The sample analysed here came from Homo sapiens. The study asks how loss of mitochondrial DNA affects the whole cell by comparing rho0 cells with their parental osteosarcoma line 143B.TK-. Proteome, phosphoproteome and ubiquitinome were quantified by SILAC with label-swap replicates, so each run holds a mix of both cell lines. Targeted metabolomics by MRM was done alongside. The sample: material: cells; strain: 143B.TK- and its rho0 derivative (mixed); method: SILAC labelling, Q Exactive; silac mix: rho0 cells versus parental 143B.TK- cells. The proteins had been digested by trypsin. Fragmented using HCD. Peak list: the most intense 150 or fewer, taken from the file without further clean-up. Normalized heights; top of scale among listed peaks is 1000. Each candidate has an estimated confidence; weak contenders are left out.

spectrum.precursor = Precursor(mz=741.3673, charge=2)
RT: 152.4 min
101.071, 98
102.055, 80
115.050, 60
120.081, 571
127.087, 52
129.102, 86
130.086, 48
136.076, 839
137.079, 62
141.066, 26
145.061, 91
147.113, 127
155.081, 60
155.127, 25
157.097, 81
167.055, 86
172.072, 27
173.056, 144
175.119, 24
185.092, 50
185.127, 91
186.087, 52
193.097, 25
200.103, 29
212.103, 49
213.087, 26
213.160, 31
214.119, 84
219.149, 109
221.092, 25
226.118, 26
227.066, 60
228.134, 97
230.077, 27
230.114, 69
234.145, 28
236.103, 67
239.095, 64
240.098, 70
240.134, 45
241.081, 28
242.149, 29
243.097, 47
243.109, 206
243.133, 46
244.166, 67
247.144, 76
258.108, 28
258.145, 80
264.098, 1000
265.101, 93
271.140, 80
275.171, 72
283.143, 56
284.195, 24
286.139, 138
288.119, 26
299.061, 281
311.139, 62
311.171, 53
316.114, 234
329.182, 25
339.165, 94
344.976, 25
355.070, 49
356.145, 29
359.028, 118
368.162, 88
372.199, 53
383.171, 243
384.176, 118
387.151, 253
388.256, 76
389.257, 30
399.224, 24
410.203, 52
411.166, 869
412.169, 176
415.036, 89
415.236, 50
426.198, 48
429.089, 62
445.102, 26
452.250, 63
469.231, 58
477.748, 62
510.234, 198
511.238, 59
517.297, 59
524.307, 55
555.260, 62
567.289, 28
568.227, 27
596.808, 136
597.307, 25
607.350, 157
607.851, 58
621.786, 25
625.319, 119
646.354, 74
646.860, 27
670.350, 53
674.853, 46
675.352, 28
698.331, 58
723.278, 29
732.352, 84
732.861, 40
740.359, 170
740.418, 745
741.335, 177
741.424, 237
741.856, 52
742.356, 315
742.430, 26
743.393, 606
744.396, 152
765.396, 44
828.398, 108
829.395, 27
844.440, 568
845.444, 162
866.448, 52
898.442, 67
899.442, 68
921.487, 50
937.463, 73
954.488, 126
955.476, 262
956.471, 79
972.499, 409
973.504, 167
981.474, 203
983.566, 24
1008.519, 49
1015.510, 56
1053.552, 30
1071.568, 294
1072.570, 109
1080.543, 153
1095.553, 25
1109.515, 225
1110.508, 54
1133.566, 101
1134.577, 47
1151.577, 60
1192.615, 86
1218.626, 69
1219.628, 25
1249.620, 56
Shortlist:
- (carb)-GYFVQTPEELQK	0.99
Modifications: carbamylation on the N-terminus
Calculated monoisotopic mass: 1480.7198 Da
Mass error: +0.2 ppm
Share of listed intensity explained: 53%
Organism: Homo sapiens
Residues whose order the peaks leave open: G1-Y2, P7-E8
Ions assigned:
147.113: y1
275.171: y2
388.256: y3
517.297: y4
743.393: y6
372.199: y6(2+)
844.440: y7
972.499: y8
1071.568: y9
1218.626: y10
264.098: b2
411.166: b3
510.234: b4
129.102: y1-18
130.086: y1-17
258.145: y2-17
954.488: y8-18
955.476: y8-17
477.748: y8-18(2+)
1053.552: y9-18
236.103: a2
383.171: a3
212.103: internal-QT-18
219.149: internal-FV-28
228.134: internal-VQ
230.114: internal-QT
242.149: internal-LQ
243.133: internal-EL
247.144: internal-FV
283.143: internal-YF-28
311.139: internal-YF
311.171: internal-VQT-18
329.182: internal-VQT
356.145: internal-PEE
469.231: internal-PEEL
101.071: immonium Q
102.055: immonium E
120.081: immonium F
136.076: immonium Y
137.079: immonium Y iso1
265.101: b2 iso1
384.176: a3 iso1
389.257: y3 iso1
412.169: b3 iso1
511.238: b4 iso1
744.396: y6 iso1
845.444: y7 iso1
956.471: y8-17 iso1
973.504: y8 iso1
1072.570: y9 iso1
1219.628: y10 iso1